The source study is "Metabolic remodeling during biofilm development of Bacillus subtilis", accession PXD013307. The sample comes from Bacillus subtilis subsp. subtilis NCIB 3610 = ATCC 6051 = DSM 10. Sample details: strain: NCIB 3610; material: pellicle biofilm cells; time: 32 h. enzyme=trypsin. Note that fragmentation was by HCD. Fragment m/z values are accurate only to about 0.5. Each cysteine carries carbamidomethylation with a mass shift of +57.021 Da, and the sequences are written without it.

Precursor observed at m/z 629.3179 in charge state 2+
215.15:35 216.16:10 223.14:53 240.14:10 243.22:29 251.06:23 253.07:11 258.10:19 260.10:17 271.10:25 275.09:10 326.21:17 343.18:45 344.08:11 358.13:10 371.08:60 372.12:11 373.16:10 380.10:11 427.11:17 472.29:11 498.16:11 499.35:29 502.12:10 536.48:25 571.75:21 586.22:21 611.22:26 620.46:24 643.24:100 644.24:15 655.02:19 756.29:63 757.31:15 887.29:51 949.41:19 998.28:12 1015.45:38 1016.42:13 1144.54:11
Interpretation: IEQMLGNEPAR
Probability correct: 99%
Calculated mass: 1256.6183 Da; Mass error: +2.3 ppm; Matched intensity: 62%; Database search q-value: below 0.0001; Organism: Bacillus subtilis; Stretches of unproven order: P9-R11
Assignments: a2 = 215.15, b2 = 243.22, y3-NH3 = 326.21, y3 = 343.18, b3 = 371.08, b3 iso1 = 372.12, y4 = 472.29, y9-H2O++ = 499.35, b4 = 502.12, y5 = 586.22, precursor-H2O++ = 620.46, y6 = 643.24, y6 iso1 = 644.24, y7 = 756.29, y7 iso1 = 757.31, y8 = 887.29, y9 = 1015.45, y9 iso1 = 1016.42, y10 = 1144.54